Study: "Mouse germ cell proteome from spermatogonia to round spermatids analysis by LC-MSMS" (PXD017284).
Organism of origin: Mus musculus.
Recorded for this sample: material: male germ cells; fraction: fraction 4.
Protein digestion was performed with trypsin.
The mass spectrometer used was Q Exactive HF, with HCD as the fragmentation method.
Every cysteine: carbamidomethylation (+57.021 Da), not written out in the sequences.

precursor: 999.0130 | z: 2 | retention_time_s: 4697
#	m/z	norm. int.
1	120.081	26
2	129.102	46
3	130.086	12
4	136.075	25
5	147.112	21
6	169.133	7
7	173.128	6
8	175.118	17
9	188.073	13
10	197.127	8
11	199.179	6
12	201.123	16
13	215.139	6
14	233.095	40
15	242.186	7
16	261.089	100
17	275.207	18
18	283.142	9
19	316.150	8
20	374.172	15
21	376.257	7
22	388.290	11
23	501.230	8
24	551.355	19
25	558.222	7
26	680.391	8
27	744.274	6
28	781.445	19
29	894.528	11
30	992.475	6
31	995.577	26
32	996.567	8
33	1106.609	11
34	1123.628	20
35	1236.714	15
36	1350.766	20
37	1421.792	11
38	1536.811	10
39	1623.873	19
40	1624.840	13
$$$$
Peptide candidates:
* MELSDANLQTLTEYLKK (prob. 0.99)
Mods: none
Chemical formula: C87H145N21O30S
Monoisotopic mass: 1996.0187 Da
Protein: Exportin-2 (Cse1l, Q9ERK4)
Location: 1-17
Neutral mass: 1996.011 Da
Residues whose order the peaks leave open: M1-E2
Ions assigned:
| m/z | ion |
|---|---|
| 129.102 | y1-H2O |
| 130.086 | y1-NH3 |
| 136.075 | imm Y |
| 147.112 | y1 |
| 173.128 | internal LS-CO |
| 197.127 | internal TL-H2O |
| 201.123 | internal LS |
| 215.139 | internal TL |
| 233.095 | a2 |
| 242.186 | internal LK |
| 261.089 | b2 |
| 275.207 | y2 |
| 316.150 | internal LSD |
| 374.172 | b3 |
| 388.290 | y3 |
| 551.355 | y4 |
| 558.222 | b5-H2O |
| 680.391 | y5 |
| 744.274 | b7-NH3 |
| 781.445 | y6 |
| 894.528 | y7 |
| 995.577 | y8 |
| 1106.609 | y9-NH3 |
| 1123.628 | y9 |
| 1236.714 | y10 |
| 1350.766 | y11 |
| 1421.792 | y12 |
| 1536.811 | y13 |
| 1623.873 | y14 |